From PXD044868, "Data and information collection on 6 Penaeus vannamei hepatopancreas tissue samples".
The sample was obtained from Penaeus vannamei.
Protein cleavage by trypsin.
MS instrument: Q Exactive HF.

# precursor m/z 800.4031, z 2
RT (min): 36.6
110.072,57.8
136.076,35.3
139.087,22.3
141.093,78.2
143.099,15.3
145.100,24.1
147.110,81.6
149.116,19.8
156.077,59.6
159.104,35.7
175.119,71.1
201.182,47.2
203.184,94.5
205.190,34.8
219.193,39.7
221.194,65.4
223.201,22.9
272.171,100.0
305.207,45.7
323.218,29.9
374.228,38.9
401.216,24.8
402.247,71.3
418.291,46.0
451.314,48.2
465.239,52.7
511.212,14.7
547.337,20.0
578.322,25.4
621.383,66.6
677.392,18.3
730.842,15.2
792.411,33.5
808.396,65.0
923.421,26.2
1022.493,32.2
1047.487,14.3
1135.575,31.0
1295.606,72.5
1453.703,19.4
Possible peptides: {"[iTRAQ8plex]-C[Carbamidomethyl]IVDQYDNIR": "secure"}
Theoretical neutral mass: 1598.8029 Da | Cleavages seen: 6 of 9 | From protein: Endothelin-converting enzyme 1 (C7M84_021305, A0A3R7LPK0) | Taxon: Penaeus vannamei | Neutral mass: 1598.792 Da | Cleavage: one end was not made by the enzyme | Order not fixed by the main ion series: Q5-D7, N8-I9
Peak assignments:
- 175.12: y1
- 402.25: y3
- 808.40: y6
- 923.42: y7
- 1022.49: y8
- 1135.58: y9
- 465.24: b1
- 578.32: b2
- 677.39: b3
- 792.41: b4
- 1295.61: b8-NH3
- 136.08: Y immonium